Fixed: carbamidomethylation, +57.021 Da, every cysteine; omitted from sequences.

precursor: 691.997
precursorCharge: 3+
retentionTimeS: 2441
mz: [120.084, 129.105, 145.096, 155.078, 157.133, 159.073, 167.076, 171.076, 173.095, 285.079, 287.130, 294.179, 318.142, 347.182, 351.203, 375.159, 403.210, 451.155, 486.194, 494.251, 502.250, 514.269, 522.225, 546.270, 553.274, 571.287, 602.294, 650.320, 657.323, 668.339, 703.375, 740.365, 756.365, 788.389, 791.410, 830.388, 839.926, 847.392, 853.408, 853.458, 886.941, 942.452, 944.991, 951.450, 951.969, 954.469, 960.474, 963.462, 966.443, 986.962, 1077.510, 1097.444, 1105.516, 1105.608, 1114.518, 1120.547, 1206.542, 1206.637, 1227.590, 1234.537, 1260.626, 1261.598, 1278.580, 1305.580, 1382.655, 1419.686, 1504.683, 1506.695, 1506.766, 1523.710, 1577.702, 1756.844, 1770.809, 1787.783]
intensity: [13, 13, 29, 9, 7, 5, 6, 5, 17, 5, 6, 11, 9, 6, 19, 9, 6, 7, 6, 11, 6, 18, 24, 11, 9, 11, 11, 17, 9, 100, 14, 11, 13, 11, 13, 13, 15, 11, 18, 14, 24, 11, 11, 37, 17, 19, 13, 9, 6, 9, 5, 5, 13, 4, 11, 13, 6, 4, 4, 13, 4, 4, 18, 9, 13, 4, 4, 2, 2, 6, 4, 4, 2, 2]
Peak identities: y2 +FK (294.179) | y3 +G (351.203) | y4 +Y (514.269) | y5 +G (571.287) | y6 +P (668.339) | y8 +GQ (853.408) | y9 +T (954.469) | y10 +C (1114.518) | y11 +L (1227.590) | y13++ +RQ (756.365) | y15++ +NF (886.941) | y16++ +E (951.450) | y17++ +A (986.962) | b2 +TA (173.095) | b7 (847.392) | b8 +L (960.474) | b11 +CTG (1278.580) | y16-H2O++ (942.452) | b7-NH3 (830.388) | b10-H2O++ (602.294) | a2 (145.096) | internal PGY (318.142) | imm. F (120.084)
Call: TAENFRQLCTGQPGYGFK - very strong
Modifications: only the fixed ones
Formula: C91H136N26O28S
Calculated monoisotopic mass: 2072.9738 Da
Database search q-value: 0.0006
Source protein: Peptidyl-prolyl cis-trans isomerase (A0A8C1V331)
Location: 32-49
Organism: Cyprinus carpio
Order not fixed by the main ion series: N4-F5, R6-Q7, F17-K18

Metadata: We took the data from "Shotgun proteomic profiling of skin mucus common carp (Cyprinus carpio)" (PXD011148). The sample under study is from Cyprinus carpio. The study examines how common carp skin mucus proteins change after exposure to the ciliate parasite Ichthyophthirius multifiliis. Fish were exposed by cohabitation with naturally infected gourami, and their skin mucus was sampled at 1 and 9 days post-exposure, alongside non-exposed controls (3 fish per group). Sample details: material: skin mucus; treatment: Ichthyophthirius multifiliis exposure by cohabitation; time: 9 days post-exposure; group: exposed 9 days. For digestion, trypsin was used. Measurements were performed with TripleTOF 5600 as the instrument.